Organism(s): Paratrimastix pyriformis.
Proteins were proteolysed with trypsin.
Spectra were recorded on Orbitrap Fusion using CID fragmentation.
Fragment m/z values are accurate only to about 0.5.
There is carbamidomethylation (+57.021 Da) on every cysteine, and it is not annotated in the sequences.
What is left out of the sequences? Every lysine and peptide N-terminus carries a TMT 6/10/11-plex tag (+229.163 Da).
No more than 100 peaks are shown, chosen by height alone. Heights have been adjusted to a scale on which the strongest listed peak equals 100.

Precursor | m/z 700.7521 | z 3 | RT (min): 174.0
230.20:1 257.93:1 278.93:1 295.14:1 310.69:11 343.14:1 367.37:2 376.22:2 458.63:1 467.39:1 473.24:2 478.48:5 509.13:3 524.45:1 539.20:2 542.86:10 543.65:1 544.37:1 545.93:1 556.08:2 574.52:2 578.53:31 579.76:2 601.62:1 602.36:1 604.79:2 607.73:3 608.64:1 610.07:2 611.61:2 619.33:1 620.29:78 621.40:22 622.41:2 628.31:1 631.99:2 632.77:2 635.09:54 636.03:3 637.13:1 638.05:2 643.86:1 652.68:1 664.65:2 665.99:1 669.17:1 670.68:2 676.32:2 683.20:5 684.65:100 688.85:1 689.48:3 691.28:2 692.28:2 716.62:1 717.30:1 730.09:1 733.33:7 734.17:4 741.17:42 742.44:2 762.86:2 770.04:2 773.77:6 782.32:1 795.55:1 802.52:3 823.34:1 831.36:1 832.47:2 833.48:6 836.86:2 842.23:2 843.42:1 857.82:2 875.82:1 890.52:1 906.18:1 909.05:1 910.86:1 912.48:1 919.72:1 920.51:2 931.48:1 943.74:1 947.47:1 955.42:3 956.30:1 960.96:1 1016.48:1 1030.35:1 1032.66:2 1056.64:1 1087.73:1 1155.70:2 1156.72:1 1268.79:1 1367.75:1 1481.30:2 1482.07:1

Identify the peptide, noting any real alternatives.
- QIEELIEAIVLPM(+15.99)K (0.99)

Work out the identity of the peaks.
310.69	y3 2+
367.37	y4 2+
509.13	y7 2+
542.86	b7 2+
578.53	b8 2+
620.29	y3
621.40	y3 13C
635.09	b9 2+
684.65	b10 2+
733.33	y4
734.17	y4 13C
741.17	b11 2+
832.47	y5
955.42	b6
956.30	b6 13C
1155.70	b8
1156.72	b8 13C